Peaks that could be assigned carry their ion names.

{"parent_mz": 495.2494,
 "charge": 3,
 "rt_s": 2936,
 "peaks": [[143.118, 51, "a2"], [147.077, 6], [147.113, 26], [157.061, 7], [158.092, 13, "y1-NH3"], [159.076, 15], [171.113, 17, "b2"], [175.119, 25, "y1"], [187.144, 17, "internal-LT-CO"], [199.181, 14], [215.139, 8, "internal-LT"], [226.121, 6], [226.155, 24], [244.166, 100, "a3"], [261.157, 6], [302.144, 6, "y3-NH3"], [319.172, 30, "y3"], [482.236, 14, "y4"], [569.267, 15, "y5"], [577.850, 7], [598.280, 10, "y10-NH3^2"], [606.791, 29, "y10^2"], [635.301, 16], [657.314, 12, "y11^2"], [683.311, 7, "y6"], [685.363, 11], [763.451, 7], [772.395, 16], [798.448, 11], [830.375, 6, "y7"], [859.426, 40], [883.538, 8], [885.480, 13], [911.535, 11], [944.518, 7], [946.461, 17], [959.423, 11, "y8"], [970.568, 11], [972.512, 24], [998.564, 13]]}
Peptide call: GLTPREFNSYGSR
Match confidence: confident
Lower-ranked matches: none found
PTMs: none; Molecular formula: C64H98N20O21; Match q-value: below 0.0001; Protein: Cytoplasmic aconitate hydratase (ACO1, A0A9L0STE1); Residues: 817-829

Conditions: The sample under study is from Equus caballus. Plasma lysed in Na2CO3 with inhibitors, sonicated, urea/thiourea denatured, reduced (DTT), alkylated (iodoacetamide), Lys-C/trypsin digested, lipids precipitated with formic acid, desalted; processed in batches of 12; LC-MS/MS on Orbitrap (Exactive Plus / Exploris 480). The protease here was trypsin. Which fragmentation method? HCD.